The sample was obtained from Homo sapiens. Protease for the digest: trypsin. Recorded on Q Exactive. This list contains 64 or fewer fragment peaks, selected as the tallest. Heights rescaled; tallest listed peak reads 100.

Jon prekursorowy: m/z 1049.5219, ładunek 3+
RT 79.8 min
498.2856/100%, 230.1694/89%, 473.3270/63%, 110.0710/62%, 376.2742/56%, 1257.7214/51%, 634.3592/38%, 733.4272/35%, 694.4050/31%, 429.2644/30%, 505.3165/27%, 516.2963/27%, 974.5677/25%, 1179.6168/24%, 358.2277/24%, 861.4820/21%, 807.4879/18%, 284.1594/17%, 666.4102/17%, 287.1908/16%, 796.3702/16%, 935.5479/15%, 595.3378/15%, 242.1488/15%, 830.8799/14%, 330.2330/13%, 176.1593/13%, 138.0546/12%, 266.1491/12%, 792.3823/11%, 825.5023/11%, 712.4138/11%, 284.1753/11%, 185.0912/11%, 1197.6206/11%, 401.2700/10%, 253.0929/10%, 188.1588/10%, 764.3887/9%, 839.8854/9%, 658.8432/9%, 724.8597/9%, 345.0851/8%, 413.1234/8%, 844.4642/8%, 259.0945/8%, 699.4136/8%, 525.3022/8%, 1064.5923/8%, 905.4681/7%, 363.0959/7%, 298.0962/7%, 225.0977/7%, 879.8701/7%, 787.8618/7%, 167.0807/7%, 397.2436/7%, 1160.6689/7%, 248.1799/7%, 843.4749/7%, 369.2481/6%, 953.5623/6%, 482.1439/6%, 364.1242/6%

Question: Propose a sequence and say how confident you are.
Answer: (tmt)-GAAS(ph)PVLQEDHC(cam)DSLPSVLQVEEK(tmt) (very strong, 99%)

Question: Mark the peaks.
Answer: 376.2742 = y1 | 505.3165 = y2 | 634.3592 = y3 | 733.4272 = y4 | 861.4820 = y5 | 974.5677 = y6 | 1160.6689 = y8 | 1257.7214 = y9 | 287.1908 = b1 | 358.2277 = b2 | 429.2644 = b3 | 792.3823 = b6 | 905.4681 = b7 | 843.4749 = y5-H2O | 844.4642 = y5-NH3 | 498.2856 = b4-H3PO4 | 595.3378 = b5-H3PO4 | 694.4050 = b6-H3PO4 | 807.4879 = b7-H3PO4 | 935.5479 = b8-H3PO4 | 1064.5923 = b9-H3PO4 | 1179.6168 = b10-H3PO4 | 658.8432 = b11-H3PO4 2+ | 796.3702 = b13-H3PO4 2+ | 839.8854 = b14-H3PO4 2+ | 879.8701 = b14-H2O 2+ | 330.2330 = a2 | 401.2700 = a3 | 764.3887 = a6 | 167.0807 = internal PS-H2O | 185.0912 = internal PS | 225.0977 = internal DH-CO | 242.1488 = internal LQ | 253.0929 = internal DH | 266.1491 = internal PSV-H2O | 284.1594 = internal PSV | 298.0962 = internal HC(cam) | 345.0851 = internal C(cam)DS-H2O | 363.0959 = internal C(cam)DS | 364.1242 = internal S(ph)PV | 397.2436 = internal LPSV | 413.1234 = internal DHC(cam) | 525.3022 = internal PSVLQ | 110.0710 = imm(H) | 230.1694 = whole tag

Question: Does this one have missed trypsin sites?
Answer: No, none.

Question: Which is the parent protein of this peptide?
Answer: Junction-mediating and -regulatory protein (JMY, Q8N9B5), residues 710 to 733.